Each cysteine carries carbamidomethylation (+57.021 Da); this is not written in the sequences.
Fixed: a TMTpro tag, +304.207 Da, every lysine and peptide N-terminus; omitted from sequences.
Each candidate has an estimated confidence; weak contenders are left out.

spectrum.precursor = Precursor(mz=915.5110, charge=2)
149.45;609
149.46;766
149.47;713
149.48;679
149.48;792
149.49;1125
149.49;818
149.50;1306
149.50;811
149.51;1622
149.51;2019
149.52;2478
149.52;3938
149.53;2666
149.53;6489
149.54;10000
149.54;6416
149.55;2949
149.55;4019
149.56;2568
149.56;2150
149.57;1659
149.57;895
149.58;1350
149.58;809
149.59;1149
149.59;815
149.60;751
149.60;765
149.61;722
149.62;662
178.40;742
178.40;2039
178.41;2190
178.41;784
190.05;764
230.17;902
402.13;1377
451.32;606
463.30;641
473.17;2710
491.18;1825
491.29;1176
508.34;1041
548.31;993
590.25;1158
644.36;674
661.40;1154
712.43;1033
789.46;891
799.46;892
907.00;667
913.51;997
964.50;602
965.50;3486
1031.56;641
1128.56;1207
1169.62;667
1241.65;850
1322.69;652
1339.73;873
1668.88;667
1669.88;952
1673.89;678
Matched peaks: 451.32 y_1 +K; 508.34 y_2 +G; 712.43 y_4 +GF; 799.46 y_5 +S; 913.51 y_6 +N; 1169.62 y_8 +QQ; 1339.73 y_10 +GI; 491.29 b_1 +W; 548.31 b_2 +G; 661.40 b_3 +I; 789.46 b_4 +Q; 1031.56 b_6 +QN; 1322.69 b_9 +SGF; 463.30 a_1; 907.00 prec-NH3(2+)
Top hit: WGIQQNSGFGK [probable]
Calculated mass: 1829.0081 Da
Precursor mass error: -0.4 ppm
Share of listed intensity explained: 13%
Bonds covered: 9 of 10
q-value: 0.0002
Protein: UAP56-interacting factor (FYTTD1, Q96QD9)
Protein positions: 72-82
Protein's organism: Homo sapiens
Neutral mass: 1829.007 Da
Residues whose order the peaks leave open: G8-F9

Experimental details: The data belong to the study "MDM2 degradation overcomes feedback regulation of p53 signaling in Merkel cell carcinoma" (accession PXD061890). Source organism: Homo sapiens. Digestion: trypsin. The measurements used Orbitrap Fusion Lumos as the mass spectrometer and HCD for fragmentation.